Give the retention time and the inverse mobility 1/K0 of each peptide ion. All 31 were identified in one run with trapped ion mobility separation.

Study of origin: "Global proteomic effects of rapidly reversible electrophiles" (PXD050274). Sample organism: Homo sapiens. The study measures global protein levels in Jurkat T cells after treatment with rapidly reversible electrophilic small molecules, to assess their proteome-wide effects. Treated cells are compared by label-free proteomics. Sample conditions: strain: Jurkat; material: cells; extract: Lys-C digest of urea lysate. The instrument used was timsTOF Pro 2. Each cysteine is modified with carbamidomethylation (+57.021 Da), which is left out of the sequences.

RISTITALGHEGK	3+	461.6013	20.7	0.815
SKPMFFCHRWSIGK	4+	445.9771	27.4	0.764
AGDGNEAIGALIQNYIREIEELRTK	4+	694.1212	51.7	0.926
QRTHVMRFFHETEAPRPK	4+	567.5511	19.2	0.873
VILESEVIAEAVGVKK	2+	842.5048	37.2	1.169
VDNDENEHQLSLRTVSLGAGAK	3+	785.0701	27.2	1.006
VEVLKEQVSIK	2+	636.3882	25.6	0.995
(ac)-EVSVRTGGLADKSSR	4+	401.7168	17.0	0.718
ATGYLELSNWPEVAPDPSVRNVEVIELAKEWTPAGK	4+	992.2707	47.1	1.158
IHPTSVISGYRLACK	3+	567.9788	25.9	0.909
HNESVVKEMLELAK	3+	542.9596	34.5	0.854
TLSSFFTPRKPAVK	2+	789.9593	27.2	1.084
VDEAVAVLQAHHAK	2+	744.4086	22.4	1.084
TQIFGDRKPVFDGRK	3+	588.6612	22.5	0.882
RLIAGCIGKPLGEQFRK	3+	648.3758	25.2	0.898
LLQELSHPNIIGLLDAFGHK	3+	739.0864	46.5	1.018
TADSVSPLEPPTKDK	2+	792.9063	22.6	1.057
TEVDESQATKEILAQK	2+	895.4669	26.5	1.181
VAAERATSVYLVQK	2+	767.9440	23.8	1.067
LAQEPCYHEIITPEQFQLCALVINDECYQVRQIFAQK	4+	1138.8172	48.2	1.119
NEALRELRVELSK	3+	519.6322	28.3	0.812
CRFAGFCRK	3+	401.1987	18.1	0.731
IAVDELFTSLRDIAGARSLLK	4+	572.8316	48.4	0.854
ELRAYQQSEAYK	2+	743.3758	19.4	0.986
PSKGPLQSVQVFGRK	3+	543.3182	25.7	0.849
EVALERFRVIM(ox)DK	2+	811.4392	31.4	1.071
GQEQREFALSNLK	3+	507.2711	26.9	0.775
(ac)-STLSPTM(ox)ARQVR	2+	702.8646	27.3	1.002
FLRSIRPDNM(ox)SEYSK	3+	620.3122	21.1	0.869
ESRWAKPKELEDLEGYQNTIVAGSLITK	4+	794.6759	36.5	1.002
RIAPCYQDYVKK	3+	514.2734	21.9	0.831